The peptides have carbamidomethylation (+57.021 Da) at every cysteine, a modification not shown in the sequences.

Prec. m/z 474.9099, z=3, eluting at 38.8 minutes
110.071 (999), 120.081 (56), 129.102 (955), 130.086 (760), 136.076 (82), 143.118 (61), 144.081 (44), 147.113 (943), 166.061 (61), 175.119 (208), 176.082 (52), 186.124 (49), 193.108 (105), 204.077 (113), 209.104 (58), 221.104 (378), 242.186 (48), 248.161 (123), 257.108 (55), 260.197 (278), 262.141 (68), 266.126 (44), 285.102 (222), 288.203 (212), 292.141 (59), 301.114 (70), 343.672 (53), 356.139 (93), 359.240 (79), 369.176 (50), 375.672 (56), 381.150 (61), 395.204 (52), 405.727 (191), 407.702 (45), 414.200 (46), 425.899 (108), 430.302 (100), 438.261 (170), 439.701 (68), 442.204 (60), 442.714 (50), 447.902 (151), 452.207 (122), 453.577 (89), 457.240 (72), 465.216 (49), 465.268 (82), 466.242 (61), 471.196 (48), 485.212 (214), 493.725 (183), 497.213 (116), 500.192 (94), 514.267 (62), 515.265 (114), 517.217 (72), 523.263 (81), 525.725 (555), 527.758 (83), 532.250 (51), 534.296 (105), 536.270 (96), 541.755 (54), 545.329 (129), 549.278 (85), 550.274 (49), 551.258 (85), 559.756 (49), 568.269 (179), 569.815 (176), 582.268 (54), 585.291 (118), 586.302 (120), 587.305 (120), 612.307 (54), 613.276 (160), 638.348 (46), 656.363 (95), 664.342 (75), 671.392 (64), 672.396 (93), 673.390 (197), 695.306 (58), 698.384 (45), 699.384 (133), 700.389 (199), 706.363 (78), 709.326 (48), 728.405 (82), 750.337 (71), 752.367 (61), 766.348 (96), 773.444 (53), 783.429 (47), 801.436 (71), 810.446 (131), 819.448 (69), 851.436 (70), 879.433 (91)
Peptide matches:
1) M(ox)HASGIHQDGILK (prob. 0.99)
Chemical formula: C60H99N19O19S; Calculated monoisotopic mass: 1421.7085 Da; Error: -0.5 ppm; Cleavages seen: 11 of 12; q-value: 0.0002; Protein match: 2-isopropylmalate synthase (leuA, A0A857DJ76); Residues: 293-305; Termini: one end was not made by the enzyme
Annotated peaks: [(110.071, "immonium H"), (129.102, "y1-H2O"), (147.113, "y1"), (130.086, "y1-NH3"), (525.725, "b10++"), (221.104, "b2-CH4SO"), (260.197, "y2"), (285.102, "b2"), (673.390, "y6"), (405.727, "y7++"), (569.815, "y11++"), (613.276, "b6"), (810.446, "y7"), (545.329, "y5"), (497.213, "b9++"), (425.899, "y12+++"), (534.296, "y10++"), (430.302, "y4"), (656.363, "y6-NH3"), (500.192, "b5"), (356.139, "b3"), (453.577, "precursor-CH4SO+++"), (549.278, "b6-CH4SO"), (517.217, "b10-NH3++"), (750.337, "b7"), (301.114, "internal QDG"), (439.701, "b8++"), (381.150, "internal HQD"), (292.141, "b3-CH4SO"), (209.104, "internal HA"), (375.672, "b7++"), (257.108, "a2"), (582.268, "b11++"), (395.204, "internal SGIH"), (242.186, "y2-H2O"), (414.200, "internal QDGI"), (638.348, "y12++"), (266.126, "internal HQ")]

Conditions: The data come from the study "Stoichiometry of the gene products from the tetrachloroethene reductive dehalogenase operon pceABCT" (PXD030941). Sample species: Dehalobacter restrictus. Enzymatic digestion was performed using trypsin. Peptides were fragmented with HCD and the spectra were recorded on Orbitrap Exploris 480.